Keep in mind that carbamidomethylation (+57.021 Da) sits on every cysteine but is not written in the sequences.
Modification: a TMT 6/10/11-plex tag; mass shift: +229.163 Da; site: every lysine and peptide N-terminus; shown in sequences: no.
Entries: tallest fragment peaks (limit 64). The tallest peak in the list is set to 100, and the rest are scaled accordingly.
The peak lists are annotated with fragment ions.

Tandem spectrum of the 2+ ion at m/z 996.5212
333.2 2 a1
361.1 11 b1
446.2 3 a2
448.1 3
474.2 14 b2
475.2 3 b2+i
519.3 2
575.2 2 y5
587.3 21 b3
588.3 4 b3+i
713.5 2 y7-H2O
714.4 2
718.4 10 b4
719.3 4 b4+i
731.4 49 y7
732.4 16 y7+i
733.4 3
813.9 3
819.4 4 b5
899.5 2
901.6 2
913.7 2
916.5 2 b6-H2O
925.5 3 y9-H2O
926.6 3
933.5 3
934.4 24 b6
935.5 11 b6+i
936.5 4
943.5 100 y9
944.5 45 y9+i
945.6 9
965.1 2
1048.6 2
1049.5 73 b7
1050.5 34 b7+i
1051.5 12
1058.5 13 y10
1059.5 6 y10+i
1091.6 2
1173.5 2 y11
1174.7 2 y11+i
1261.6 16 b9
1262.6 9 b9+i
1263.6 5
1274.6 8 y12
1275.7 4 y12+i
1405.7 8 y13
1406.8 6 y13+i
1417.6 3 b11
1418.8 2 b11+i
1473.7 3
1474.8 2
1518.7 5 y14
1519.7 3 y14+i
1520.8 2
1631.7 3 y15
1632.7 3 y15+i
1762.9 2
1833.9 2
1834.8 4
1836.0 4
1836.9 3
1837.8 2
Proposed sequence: MLLMTDDPDGVLSTVR - 99%
Modified residues: only the fixed ones; Chemical formula: C82[13C]4H147N20[15N]O28S2; Theoretical neutral mass: 1991.0270 Da; Precursor error: +0.4 ppm; Explained intensity: 86%; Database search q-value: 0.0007; Precursor neutral mass: 1991.028 Da; Residues whose order the peaks leave open: P8-D9, G10-V11, L12-R16

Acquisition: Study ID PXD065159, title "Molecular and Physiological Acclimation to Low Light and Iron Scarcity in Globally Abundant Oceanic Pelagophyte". Organism(s): Pelagomonas calceolata. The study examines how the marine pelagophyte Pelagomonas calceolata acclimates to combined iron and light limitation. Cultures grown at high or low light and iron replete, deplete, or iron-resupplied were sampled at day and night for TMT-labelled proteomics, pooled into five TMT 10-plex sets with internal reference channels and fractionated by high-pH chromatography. Digest: trypsin. For these measurements the instrument was LTQ Orbitrap Velos and fragmentation was done by CID. MS2 resolution: low (0.5 m/z tolerance).